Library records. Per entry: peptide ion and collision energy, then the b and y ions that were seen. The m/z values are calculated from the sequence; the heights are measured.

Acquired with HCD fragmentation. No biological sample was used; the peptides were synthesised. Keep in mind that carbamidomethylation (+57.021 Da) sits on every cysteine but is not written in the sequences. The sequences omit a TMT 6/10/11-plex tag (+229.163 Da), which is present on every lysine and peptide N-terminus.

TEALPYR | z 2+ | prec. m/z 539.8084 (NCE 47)
175.119  94.0 (y1)
331.218  18.0 (b1)
338.182  5.0 (y2)
435.235  36.0 (y3)
460.260  100.0 (b2)
548.319  8.0 (y4)
619.356  25.0 (y5)
644.382  58.0 (b4)
741.434  2.0 (b5)
748.399  7.0 (y6)

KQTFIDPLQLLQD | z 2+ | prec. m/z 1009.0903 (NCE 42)
134.045  2.0 (y1)
262.103  4.0 (y2)
587.428  8.0 (b1)
596.361  100.0 (b6 2+)
644.887  12.0 (b7 2+)
701.429  7.0 (b8 2+)
715.487  5.0 (b2)
765.458  4.0 (b9 2+)
816.534  5.0 (b3)
963.603  8.0 (b4)
1076.687  5.0 (b5)
1191.714  17.0 (b6)
1401.851  1.0 (b8)

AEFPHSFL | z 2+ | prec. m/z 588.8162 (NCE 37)
279.170  3.0 (y2)
301.207  3.0 (b1)
406.219  37.0 (b5 2+)
430.250  27.0 (b2)
449.735  27.0 (b6 2+)
503.261  2.0 (y4)
523.269  5.0 (b7 2+)
577.318  100.0 (b3)
600.314  2.0 (y5)
674.371  14.0 (b4)
811.430  4.0 (b5)

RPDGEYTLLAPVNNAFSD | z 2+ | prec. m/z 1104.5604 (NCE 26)
221.077  4.0 (y2)
368.145  6.0 (y3)
386.271  17.0 (b1)
553.225  3.0 (y5)
598.351  50.0 (b3)
637.851  7.0 (b9 2+)
667.268  8.0 (y6)
673.369  21.0 (b10 2+)
721.896  6.0 (b11 2+)
771.430  12.0 (b12 2+)
784.415  6.0 (b5)
828.451  17.0 (b13 2+)
863.389  91.0 (y8)
885.473  43.0 (b14 2+)
920.991  100.0 (b15 2+)
934.427  36.0 (y9)
947.478  5.0 (b6)
994.526  72.0 (b16 2+)
1038.042  35.0 (b17 2+)
1048.526  7.0 (b7)
1160.595  2.0 (y11)
1161.610  14.0 (b8)
1274.694  41.0 (b9)
1345.731  95.0 (b10)
1541.853  8.0 (b12)
1610.770  4.0 (y15)
1655.895  4.0 (b13)
1840.975  2.0 (b15)